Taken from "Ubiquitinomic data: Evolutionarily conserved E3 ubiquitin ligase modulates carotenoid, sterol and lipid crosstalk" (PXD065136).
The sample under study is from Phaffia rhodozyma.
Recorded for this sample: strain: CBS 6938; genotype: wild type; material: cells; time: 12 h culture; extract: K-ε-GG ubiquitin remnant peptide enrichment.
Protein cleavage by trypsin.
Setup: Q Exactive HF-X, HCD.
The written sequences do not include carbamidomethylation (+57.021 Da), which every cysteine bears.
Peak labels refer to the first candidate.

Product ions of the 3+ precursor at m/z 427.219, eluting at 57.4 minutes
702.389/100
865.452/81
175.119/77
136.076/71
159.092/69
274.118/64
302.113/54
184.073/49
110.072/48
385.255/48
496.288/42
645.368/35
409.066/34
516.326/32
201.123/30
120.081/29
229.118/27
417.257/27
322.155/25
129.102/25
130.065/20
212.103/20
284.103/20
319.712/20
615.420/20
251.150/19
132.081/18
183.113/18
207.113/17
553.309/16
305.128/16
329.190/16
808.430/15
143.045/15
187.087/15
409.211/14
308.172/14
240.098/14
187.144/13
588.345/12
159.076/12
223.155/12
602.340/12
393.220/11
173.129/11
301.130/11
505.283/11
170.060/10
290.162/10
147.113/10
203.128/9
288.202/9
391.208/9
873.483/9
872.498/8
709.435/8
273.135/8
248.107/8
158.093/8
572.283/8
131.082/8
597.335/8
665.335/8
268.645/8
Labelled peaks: y1 +R (175.119) | y2 +K(gg) (417.257) | y3 +V (516.326) | y4 +E (645.368) | y5 +G (702.389) | y6 +Y (865.452) | b2 +ID (229.118) | y1-NH3 (158.093) | a2 (201.123) | immonium Y (136.076) | immonium W (159.092)
Suggested sequence: IDWYGEVK(gg)R [0.99]
Molecular formula: C58H86N16O17; Theoretical neutral mass: 1278.6357 Da; Bonds covered: 7 of 8; From protein: Ubiquitin-conjugating enzyme (A0A0F7SHL7); Residues: 470-478; Organism: Phaffia rhodozyma; Stretches of unproven order: I1-D2